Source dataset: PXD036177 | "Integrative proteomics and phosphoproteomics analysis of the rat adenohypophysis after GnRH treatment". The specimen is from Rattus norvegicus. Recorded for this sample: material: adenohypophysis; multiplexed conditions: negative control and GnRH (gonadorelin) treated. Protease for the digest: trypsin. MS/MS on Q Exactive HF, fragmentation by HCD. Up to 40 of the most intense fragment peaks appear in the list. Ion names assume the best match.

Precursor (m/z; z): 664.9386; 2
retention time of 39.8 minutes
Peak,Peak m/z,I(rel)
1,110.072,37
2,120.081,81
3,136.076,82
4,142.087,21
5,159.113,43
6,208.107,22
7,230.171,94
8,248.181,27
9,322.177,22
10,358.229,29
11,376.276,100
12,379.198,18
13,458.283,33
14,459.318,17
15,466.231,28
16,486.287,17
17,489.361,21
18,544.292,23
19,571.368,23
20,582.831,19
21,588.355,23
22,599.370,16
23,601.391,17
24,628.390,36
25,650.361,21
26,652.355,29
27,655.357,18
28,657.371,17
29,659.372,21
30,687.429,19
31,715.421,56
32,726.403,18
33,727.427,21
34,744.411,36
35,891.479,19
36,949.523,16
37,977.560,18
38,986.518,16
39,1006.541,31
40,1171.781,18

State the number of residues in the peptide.
7 amino acid residues.

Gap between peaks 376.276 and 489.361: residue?
Observed difference: 113.085. Matching residue: leucine or isoleucine (L/I). Residue mass: 113.084.

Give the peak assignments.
{"376.276": "y1+ +K[+229.1629]", "489.361": "y2+ +L", "358.229": "b1+ +[+229.1629]-Q", "486.287": "b2+ +Q", "599.370": "b3+ +L", "727.427": "b4+ +Q", "230.171": "tag ion"}

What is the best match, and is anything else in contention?
1) [+229.1629]-QQLQLLK[+229.1629] (prob. 0.98)

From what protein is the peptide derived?
Calcium dependent secretion activator 2 (Cadps2, A0A8I6GDI0), residues 120 to 126; it is shared, with other genes numbering 2.

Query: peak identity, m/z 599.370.
The ion observed at m/z 599.370 is b3+. It represents the first 3 residues (QQL), charge 1+.

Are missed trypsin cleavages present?
Zero.